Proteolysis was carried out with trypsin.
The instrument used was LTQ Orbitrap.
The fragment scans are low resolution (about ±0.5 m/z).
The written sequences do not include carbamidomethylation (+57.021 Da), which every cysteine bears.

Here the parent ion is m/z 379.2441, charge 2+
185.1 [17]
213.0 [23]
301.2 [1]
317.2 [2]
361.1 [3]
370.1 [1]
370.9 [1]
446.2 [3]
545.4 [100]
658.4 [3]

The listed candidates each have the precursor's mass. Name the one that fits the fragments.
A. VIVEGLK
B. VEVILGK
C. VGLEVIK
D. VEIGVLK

A, sequence VIVEGLK.

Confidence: secure, 99%
Identified fragments:
  317.2 y3
  446.2 y4
  545.4 y5
  658.4 y6
  213.0 b2
  185.1 a2